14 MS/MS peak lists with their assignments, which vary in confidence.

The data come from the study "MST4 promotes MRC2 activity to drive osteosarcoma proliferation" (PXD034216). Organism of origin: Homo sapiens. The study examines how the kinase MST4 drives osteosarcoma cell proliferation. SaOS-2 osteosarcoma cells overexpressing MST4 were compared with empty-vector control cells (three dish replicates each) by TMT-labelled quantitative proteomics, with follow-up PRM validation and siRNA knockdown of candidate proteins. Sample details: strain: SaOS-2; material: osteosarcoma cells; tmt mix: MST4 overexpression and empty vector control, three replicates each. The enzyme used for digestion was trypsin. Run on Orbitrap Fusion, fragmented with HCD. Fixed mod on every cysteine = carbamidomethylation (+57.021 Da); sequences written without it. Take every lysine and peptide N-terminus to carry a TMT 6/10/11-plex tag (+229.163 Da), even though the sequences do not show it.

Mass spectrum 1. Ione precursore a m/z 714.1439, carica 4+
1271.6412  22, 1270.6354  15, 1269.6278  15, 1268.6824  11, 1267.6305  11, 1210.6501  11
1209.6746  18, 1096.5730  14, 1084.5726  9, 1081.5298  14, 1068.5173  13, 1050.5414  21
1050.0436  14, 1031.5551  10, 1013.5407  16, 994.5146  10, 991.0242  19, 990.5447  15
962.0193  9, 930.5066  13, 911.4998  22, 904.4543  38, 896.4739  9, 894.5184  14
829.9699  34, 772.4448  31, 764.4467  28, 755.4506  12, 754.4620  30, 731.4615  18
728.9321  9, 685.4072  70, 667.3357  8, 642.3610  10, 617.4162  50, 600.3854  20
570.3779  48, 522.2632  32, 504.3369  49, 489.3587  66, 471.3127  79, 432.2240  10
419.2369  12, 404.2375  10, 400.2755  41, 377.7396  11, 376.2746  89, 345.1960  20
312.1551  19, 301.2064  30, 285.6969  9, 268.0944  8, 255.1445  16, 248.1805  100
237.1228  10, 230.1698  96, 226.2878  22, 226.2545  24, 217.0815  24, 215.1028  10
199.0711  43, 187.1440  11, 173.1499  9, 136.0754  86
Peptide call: not identified

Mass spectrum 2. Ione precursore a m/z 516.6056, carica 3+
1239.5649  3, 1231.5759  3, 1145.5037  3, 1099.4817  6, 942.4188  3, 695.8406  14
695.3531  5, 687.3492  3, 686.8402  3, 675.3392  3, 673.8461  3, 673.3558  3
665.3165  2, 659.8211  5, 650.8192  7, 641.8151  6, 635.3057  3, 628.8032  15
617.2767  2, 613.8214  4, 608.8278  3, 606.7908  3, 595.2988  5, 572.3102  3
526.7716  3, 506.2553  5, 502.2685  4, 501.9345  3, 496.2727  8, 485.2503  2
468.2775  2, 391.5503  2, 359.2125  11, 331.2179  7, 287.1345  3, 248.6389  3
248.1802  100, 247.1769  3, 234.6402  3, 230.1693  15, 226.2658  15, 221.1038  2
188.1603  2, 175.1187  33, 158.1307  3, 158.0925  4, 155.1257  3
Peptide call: no reliable match

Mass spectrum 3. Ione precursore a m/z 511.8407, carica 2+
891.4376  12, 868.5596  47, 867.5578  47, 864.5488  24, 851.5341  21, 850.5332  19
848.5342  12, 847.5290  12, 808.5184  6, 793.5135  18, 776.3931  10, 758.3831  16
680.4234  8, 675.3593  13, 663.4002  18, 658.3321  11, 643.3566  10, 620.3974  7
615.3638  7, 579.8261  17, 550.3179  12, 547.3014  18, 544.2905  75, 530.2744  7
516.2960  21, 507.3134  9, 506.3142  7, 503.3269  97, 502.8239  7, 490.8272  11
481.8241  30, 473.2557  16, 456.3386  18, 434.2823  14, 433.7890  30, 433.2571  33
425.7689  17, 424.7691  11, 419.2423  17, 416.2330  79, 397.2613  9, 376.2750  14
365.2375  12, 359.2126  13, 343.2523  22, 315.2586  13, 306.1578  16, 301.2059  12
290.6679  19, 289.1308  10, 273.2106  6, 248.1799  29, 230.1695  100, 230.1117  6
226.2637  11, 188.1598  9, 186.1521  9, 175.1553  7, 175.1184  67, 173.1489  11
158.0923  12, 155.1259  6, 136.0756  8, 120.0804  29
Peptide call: none found

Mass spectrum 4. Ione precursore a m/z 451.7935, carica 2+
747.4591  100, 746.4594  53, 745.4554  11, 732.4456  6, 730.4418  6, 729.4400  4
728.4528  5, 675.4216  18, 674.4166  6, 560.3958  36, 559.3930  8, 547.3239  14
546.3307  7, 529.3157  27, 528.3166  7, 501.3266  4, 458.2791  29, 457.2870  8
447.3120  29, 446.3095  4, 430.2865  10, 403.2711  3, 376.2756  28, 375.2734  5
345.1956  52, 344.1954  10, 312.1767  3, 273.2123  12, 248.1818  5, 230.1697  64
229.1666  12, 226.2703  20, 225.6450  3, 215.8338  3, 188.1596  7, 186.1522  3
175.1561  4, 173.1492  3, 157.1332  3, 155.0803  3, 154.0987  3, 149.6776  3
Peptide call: not identified

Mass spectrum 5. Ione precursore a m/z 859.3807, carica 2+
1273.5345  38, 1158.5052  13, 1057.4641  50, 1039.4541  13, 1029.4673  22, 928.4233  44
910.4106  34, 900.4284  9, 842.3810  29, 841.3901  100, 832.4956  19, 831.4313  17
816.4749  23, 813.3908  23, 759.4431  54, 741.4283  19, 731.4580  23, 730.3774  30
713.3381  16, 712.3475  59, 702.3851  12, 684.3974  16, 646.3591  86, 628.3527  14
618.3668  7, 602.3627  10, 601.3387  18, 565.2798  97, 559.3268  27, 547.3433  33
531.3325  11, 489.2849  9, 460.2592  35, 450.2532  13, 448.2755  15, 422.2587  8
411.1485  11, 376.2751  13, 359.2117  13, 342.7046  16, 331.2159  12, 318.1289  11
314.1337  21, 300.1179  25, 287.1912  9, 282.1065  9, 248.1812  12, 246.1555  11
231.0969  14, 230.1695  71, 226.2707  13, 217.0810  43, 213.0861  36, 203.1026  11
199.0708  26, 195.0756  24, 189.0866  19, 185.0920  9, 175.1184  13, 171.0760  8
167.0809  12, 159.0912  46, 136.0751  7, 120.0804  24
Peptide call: unidentified

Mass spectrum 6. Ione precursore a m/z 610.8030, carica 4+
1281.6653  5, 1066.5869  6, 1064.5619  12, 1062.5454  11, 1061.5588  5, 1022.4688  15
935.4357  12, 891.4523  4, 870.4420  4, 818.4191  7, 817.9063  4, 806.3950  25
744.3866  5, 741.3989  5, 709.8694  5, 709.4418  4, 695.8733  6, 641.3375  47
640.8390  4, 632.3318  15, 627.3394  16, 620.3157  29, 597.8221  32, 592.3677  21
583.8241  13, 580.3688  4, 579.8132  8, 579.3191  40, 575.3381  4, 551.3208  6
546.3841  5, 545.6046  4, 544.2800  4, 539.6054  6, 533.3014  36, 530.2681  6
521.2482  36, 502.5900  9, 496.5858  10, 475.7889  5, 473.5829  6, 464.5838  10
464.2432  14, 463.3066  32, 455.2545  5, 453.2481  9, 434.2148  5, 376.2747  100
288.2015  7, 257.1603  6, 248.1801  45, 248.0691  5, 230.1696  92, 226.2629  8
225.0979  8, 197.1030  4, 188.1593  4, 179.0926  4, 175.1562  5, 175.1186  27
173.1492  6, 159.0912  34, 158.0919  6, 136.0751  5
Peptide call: none found

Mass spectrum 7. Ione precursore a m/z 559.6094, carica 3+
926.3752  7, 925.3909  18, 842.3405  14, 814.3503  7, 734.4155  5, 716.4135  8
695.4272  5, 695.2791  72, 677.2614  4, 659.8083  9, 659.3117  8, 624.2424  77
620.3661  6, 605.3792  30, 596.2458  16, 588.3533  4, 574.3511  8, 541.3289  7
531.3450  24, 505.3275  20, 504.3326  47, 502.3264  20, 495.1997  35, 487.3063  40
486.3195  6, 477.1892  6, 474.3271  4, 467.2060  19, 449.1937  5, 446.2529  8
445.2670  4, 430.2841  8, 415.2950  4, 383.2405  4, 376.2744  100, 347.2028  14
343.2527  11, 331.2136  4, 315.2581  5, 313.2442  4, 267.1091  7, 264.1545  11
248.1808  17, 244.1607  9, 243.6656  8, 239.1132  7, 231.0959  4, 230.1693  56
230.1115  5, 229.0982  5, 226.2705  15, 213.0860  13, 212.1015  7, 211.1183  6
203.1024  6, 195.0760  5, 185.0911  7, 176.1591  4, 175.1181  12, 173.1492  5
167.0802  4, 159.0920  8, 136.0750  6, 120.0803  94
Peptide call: unidentified

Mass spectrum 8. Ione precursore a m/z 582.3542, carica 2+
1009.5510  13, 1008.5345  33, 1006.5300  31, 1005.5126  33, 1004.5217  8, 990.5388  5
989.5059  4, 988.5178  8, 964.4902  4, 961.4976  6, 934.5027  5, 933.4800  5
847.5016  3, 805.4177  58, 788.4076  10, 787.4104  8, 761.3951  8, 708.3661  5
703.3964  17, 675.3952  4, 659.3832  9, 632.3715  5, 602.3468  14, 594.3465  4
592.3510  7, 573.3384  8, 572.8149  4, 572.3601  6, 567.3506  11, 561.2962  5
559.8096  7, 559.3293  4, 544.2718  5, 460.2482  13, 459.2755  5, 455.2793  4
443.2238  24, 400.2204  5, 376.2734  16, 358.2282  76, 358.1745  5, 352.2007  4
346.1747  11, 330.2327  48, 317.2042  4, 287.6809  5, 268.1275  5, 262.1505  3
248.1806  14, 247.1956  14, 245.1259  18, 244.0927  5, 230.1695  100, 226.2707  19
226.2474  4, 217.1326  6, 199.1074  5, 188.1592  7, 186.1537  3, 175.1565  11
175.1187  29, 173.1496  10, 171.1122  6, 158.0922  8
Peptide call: SAALSEK
P(correct): 50%
Next best: another sequence or form (confidence 50%)
Ion assignments:
intact tag: 230.1695
b1: 317.2042
y1: 376.2734
b3: 459.2755
b4: 572.3601
y3: 592.3510
b5: 659.3832
y6: 847.5016

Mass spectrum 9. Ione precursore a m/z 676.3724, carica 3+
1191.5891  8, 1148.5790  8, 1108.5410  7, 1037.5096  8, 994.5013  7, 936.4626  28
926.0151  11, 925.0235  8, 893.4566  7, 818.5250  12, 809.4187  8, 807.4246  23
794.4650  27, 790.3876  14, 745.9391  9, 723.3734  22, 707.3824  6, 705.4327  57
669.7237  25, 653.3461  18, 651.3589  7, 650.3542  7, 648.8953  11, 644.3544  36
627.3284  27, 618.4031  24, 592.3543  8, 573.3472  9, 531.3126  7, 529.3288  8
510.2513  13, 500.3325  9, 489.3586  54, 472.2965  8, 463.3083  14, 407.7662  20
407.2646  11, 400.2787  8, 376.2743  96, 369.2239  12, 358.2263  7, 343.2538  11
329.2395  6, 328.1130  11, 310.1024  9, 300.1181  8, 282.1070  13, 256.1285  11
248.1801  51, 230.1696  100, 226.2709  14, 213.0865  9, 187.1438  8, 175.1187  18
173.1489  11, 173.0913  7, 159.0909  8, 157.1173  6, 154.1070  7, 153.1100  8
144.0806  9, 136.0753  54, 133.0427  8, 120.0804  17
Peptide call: unknown

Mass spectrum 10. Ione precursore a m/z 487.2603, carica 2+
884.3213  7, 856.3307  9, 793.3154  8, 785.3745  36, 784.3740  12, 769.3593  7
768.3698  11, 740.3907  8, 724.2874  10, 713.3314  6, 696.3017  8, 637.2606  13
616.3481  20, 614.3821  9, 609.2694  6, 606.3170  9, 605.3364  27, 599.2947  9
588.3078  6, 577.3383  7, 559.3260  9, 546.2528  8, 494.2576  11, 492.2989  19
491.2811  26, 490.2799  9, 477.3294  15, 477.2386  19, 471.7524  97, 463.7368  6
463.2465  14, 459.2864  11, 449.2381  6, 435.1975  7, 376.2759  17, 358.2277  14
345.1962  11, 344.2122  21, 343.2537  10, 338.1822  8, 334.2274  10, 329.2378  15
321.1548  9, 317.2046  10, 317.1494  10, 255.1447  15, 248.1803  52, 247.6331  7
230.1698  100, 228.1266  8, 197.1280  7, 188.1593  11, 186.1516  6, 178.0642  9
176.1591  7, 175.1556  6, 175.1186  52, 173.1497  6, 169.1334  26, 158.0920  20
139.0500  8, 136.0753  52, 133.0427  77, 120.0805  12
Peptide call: unknown

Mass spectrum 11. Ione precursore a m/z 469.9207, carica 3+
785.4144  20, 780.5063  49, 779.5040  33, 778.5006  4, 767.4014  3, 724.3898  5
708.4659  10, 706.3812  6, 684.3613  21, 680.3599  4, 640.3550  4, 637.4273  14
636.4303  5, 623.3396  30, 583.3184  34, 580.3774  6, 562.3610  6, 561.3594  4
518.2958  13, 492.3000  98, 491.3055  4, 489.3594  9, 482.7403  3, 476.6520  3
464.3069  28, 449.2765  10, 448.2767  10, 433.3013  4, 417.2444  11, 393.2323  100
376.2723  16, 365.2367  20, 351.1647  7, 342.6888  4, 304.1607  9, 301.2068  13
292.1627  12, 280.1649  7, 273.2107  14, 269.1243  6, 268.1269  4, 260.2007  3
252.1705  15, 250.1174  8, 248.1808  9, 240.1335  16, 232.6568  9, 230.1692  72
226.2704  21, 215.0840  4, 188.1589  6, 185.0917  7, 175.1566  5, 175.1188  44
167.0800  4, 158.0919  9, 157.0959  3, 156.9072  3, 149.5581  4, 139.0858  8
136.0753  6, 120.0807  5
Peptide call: AM(ox)VHTSCK
P(correct): 35%
Next best: another sequence or form (confidence 65%)
Ion assignments:
intact tag: 230.1692
a1: 273.2107
b1: 301.2068
b4++: 342.6888
y1: 376.2723
y2-H2O: 518.2958
y3: 623.3396
b4: 684.3613
y4-H2O: 706.3812
y4: 724.3898
b5-H2O: 767.4014
b5: 785.4144

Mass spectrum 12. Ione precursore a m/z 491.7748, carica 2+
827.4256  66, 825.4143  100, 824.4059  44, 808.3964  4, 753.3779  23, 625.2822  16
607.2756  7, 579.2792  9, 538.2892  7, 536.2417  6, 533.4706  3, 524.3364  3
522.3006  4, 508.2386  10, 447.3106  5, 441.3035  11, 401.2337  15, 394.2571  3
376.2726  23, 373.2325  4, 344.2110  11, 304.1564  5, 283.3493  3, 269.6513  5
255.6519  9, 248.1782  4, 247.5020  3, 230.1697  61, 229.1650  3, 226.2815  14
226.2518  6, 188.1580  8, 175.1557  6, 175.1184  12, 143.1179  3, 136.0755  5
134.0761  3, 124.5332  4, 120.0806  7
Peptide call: not identified

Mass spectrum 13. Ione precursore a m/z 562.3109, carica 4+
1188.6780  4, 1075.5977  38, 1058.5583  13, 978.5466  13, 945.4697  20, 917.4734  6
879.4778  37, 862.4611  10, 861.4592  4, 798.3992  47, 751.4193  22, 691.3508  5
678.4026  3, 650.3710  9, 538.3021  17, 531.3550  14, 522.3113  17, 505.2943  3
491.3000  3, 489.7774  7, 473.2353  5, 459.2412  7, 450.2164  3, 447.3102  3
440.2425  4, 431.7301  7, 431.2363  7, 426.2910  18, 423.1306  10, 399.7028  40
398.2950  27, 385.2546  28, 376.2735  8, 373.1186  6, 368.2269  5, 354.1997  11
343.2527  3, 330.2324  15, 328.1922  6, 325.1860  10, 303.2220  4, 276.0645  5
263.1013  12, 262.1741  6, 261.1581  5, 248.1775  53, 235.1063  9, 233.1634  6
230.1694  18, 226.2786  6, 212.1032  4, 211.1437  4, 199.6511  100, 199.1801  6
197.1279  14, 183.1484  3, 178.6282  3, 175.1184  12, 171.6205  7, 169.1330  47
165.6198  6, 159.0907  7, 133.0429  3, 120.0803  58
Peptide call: no peptide assigned

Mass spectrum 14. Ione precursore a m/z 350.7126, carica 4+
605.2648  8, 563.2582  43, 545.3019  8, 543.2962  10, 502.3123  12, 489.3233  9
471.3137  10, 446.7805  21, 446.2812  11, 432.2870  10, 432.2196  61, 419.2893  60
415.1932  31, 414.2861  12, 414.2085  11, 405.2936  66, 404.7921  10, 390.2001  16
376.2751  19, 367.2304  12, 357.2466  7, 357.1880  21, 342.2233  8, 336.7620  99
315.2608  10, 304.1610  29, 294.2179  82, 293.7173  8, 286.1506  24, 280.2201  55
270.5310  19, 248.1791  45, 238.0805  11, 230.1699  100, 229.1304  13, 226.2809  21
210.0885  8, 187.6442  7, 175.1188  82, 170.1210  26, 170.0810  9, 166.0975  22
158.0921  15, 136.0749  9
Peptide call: KLHMQER
P(correct): 85%
Next best: another sequence or form (confidence 15%)
Ion assignments:
y1-NH3: 158.0921
y1: 175.1188
intact tag: 230.1699
y2-H2O: 286.1506
b1++: 294.2179
y2: 304.1610
y3-H2O: 414.2085
y3-NH3: 415.1932
b3++: 419.2893
y3: 432.2196
y4: 563.2582